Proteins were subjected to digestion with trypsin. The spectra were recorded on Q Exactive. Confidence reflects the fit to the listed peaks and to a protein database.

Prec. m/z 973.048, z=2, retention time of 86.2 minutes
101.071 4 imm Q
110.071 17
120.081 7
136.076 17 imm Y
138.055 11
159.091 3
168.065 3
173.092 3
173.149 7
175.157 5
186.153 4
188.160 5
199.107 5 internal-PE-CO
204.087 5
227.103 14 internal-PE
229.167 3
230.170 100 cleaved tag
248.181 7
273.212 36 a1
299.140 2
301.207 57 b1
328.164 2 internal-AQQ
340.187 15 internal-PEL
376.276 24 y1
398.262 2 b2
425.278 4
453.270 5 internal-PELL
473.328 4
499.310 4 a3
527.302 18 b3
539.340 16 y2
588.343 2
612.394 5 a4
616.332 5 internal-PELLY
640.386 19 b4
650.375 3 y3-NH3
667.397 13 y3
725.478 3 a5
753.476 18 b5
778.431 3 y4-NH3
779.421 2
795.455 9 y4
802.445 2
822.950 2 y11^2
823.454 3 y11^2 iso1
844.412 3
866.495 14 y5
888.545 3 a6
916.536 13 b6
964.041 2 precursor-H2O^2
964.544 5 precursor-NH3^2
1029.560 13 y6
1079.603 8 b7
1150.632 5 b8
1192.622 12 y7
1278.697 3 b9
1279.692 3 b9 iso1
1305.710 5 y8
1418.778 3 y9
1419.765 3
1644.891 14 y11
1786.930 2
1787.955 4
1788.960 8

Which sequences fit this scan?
{"[TMT6plex]-APELLYYAQQYK[TMT6plex]": "99%"}

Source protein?
Albumin (ALB, P49822), residues 175 to 186.